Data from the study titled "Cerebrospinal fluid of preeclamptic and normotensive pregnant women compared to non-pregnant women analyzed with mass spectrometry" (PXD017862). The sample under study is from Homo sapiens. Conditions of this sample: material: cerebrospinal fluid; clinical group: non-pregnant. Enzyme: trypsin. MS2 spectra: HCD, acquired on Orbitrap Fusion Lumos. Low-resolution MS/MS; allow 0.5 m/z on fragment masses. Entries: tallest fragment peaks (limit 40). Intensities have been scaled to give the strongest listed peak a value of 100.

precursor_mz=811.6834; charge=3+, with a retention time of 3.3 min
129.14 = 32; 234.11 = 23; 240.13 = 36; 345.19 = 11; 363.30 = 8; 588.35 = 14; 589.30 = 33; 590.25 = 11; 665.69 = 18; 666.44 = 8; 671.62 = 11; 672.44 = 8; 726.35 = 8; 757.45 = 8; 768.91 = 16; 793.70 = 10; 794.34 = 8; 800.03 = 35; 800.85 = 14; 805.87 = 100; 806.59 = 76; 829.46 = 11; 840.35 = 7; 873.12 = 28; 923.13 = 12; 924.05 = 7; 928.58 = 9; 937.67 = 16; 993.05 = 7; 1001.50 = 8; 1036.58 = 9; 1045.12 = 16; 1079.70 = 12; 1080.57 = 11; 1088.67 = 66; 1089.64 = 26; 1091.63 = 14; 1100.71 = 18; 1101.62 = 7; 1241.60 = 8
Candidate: EKSSQESGEETGSQENHPQ[Deamidated]ESK 0.85; alternatively EKSSQESGEETGSQEN[Deamidated]HPQESK 0.05
PTMs: deamidation on Q19
Theoretical neutral mass: 2432.0211 Da
Precursor mass error: +3.0 ppm
Bonds covered: 14 of 21
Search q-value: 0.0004
Species: Homo sapiens
Neutral mass: 2432.028 Da
Stretches of unproven order: G8-E10, G12-E15, P18-Q19, S21-K22
Explained peaks for the first candidate: 234.11 = y2, 363.30 = y3, 589.30 = y5, 726.35 = y6, 840.35 = y7, 1241.60 = y11, 671.62 = y12++, 829.46 = y15++, 873.12 = y16++, 937.67 = y17++, 1001.50 = y18++, 1045.12 = y19++, 1088.67 = y20++, 768.91 = y21+++, 923.13 = b17++, 1100.71 = b20++, 129.14 = y1-H2O, 928.58 = y17-H2O++, 240.13 = b2-H2O, 1091.63 = b10 or b20-H2O++, 805.87 = parent-H2O+++, 590.25 = y5 iso1